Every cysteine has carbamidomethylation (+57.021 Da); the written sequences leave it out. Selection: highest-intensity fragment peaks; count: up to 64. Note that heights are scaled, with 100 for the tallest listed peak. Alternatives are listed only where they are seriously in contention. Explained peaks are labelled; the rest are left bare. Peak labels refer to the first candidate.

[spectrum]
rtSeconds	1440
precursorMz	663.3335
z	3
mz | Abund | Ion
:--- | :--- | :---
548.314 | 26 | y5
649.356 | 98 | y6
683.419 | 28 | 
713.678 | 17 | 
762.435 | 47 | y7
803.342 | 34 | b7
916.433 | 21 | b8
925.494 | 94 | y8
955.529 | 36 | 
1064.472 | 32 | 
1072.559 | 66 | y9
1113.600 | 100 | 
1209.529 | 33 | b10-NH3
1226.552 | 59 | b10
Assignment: MKEGQNDIFYITGESKK 90%
Chemical formula: C87H138N22O29S
Explained intensity: 69%
Cleavages seen: 6 of 16
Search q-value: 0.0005
Measured neutral mass: 1986.979 Da
Order not shown by the fragments: M1-D7, G13-K17

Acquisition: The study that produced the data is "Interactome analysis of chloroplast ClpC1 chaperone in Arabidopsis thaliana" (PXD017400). The specimen is from Arabidopsis thaliana. Recorded for this sample: material: rosette leaf, StrepTactin affinity eluate. Digested with trypsin. MS/MS acquired on Q Exactive.